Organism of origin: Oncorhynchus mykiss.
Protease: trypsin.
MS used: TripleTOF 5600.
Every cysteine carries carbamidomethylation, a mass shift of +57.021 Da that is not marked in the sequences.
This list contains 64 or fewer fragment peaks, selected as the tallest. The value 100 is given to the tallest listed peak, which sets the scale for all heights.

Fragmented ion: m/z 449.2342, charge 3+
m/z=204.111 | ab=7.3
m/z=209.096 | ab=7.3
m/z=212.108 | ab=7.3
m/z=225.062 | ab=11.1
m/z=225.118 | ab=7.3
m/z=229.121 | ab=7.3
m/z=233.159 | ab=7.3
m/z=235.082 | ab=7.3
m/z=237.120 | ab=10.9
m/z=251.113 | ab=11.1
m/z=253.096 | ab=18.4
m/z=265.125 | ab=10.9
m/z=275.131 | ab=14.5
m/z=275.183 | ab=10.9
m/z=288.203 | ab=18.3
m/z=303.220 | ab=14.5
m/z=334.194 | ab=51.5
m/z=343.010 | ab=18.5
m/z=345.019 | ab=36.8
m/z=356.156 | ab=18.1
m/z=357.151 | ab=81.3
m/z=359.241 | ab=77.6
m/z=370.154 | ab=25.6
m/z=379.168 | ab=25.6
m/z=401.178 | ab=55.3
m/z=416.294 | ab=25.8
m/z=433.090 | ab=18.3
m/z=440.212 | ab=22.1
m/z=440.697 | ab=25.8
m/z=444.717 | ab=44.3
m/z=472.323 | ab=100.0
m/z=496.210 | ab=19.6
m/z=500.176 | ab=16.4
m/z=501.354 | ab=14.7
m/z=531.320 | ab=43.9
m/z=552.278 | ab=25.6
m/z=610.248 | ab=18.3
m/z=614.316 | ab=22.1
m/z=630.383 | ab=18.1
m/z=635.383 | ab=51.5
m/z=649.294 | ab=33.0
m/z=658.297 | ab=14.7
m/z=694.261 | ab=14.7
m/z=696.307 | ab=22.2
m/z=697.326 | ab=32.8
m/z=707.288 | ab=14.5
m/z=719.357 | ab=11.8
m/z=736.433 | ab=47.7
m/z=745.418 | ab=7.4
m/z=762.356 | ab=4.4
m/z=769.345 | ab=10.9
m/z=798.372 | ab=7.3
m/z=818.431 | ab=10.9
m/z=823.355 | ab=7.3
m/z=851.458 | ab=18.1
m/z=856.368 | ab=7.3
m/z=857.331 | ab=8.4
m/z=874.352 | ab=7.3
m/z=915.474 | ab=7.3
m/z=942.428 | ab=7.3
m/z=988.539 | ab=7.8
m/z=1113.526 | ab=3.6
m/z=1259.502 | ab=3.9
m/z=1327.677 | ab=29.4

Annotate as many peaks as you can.
y2 = 288.203; y3 = 359.241; y4 = 472.323; y5 = 635.383; y6 = 736.433; y7 = 851.458; y8 = 988.539; y9^2+ = 552.278; b5 = 610.248; b6^2+ = 356.156; b7 = 874.352; b7-H2O = 856.368; b7-NH3 = 857.331; int KDHD = 496.210

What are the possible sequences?
NKDHDTYLAIR
Chance of being right: 99%
Alternative assignments: none